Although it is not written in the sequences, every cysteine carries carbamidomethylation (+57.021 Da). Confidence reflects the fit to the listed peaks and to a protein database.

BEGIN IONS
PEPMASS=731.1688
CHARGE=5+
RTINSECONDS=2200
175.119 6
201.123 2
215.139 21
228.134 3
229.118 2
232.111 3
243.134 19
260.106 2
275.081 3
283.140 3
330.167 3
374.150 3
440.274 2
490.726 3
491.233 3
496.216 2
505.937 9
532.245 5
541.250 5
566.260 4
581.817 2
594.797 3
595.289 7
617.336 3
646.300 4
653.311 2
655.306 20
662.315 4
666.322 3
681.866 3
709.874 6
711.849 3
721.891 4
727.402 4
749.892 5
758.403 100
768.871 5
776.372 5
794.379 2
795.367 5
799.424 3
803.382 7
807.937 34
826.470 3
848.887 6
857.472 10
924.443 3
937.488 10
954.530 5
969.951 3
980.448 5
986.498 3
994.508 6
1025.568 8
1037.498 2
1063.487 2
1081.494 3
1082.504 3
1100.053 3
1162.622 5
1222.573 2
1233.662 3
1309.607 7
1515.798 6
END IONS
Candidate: IEPSSSHVAEGQTLDLNCVVPGQAHAQVTWHKR
ID confidence: firm, 99%
Modified residues: only the fixed ones; Chemical formula: C157H247N49O50S; Precursor error: +1.8 ppm; Share of listed intensity explained: 74%; Bonds covered: 19 of 32
Peak assignments: 175.119: y1; 201.123: int VT; 215.139: a2; 228.134: int LN; 229.118: int LD; 232.111: int CV-CO; 243.134: b2; 260.106: int CV; 275.081: int NC; 283.140: int PGQ; 330.167: int TLD; 374.150: int NCV; 440.274: y3; 496.216: int PSSSH; 505.937: y13³⁺; 581.817: y9²⁺; 595.289: int PSSSHV; 617.336: y10²⁺; 653.311: b13-H2O²⁺; 662.315: b13²⁺; 709.874: y12²⁺; 727.402: y5; 749.892: y13-NH3²⁺; 758.403: y13²⁺; 776.372: b15²⁺; 799.424: y14-NH3²⁺; 807.937: y14²⁺; 826.470: y6; 857.472: y15²⁺; 937.488: y16²⁺; 954.530: y7; 969.951: b18²⁺; 994.508: y17²⁺; 1025.568: y8; 1037.498: b10; 1100.053: y19-NH3²⁺; 1162.622: y9; 1222.573: b12; 1233.662: y10; 1515.798: y13

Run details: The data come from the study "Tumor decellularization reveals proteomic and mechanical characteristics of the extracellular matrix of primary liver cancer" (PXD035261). The biological source of the sample is Homo sapiens. Protein cleavage by trypsin. MS instrument: Orbitrap Fusion Lumos | fragmentation: HCD.